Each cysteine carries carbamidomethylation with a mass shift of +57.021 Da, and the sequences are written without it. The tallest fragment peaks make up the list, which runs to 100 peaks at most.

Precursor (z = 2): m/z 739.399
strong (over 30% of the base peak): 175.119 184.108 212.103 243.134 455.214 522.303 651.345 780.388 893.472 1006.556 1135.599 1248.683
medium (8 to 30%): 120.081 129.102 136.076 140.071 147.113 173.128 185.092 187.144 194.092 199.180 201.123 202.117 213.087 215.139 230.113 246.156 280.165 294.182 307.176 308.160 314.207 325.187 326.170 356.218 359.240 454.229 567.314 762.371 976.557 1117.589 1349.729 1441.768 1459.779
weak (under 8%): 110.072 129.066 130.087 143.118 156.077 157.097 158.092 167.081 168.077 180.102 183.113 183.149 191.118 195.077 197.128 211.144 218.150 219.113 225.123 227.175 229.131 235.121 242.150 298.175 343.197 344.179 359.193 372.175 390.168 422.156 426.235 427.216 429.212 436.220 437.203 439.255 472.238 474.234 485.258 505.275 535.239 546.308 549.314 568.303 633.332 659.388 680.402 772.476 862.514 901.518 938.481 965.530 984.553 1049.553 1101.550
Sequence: QTLELIEEYLAR - almost certain
Modifications: none
Chemical formula: C66H108N16O22
Share of listed intensity explained: 67%
Backbone bonds with an ion: 11 of 11
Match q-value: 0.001
Peptide ends: one end was not made by the enzyme
Residues whose order the peaks leave open: none
Marked peaks: immonium Y (136.076) | y1-NH3+ (158.092) | y1+ (175.119) | internal TL-CO (187.144) | internal TL-H2O (197.128) | internal LI-CO (199.180) | a2+ (202.117) | b2-H2O+ (212.103) | b2-NH3+ (213.087) | internal TL (215.139) | internal LE-H2O (225.123) | internal LI (227.175) | y2-NH3+ (229.131) | b2+ (230.113) | internal LE (243.134) | y2+ (246.156) | b3-H2O+ (325.187) | b3-NH3+ (326.170) | b3+ (343.197) | internal TLE (344.179) | internal LEL (356.218) | y3+ (359.240) | internal IEE (372.175) | internal EEY (422.156) | b4-H2O+ (454.229) | b4-NH3+ (455.214) | b4+ (472.238) | internal ELIE (485.258) | y4-NH3+ (505.275) | y4+ (522.303) | internal IEEY (535.239) | b5-H2O+ (567.314) | y9++ (568.303) | y5-H2O+ (633.332) | y5+ (651.345) | b6-H2O+ (680.402) | y6-H2O+ (762.371) | y6+ (780.388) | y7+ (893.472) | b8-H2O+ (938.481) | y8+ (1006.556) | b9-H2O+ (1101.550) | y9-H2O+ (1117.589) | y9+ (1135.599) | y10+ (1248.683) | y11+ (1349.729)

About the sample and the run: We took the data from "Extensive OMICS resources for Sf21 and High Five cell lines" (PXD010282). The study's record names Spodoptera frugiperda and Trichoplusia ni. Sample details: strain: Sf21; material: cells; extract: tryptic peptides, high pH reversed-phase prefractionated; method: MaxQuant Andromeda peak list, HCD FTMS. The protease used was trypsin. Peaks come from MaxQuant's processed lists, in which most multiply charged fragments are given as 1+.